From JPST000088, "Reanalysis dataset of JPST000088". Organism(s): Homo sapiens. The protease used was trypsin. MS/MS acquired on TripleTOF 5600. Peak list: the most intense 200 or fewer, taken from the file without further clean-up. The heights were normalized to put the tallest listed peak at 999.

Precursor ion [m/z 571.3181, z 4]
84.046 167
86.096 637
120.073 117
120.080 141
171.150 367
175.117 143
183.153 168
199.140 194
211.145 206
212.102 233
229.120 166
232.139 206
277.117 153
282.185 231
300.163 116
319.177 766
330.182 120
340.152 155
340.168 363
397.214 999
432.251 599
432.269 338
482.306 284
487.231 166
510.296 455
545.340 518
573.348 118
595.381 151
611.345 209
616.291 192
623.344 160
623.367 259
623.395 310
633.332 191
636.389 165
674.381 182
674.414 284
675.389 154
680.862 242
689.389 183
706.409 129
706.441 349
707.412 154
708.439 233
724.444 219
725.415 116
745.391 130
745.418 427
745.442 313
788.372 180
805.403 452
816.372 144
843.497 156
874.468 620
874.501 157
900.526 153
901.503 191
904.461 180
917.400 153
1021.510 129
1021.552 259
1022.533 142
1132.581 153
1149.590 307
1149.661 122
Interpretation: VVPLADIITPNQFEAELLSGR, probability 0.99
Modifications: none; Theoretical neutral mass: 2281.2318 Da; Mass error: +5.0 ppm; Explained intensity: 36%; Cleavages seen: 12 of 20; Neutral mass: 2281.243 Da; Order taken from the database: P3-I7, I8-N11
Ions assigned: 175.117 y1 | 232.139 y2 | 319.177 y3 | 432.251 y4 | 545.340 y5 | 674.381 y6 | 745.418 y7 | 874.468 y8 | 1021.510 y9 | 1149.590 y10 | 199.140 b2 | 708.439 b7 | 1132.581 y10-NH3 | 171.150 a2 | 487.231 internal PNQF | 86.096 Imm-L/I | 120.080 Imm-F | 675.389 y6 iso1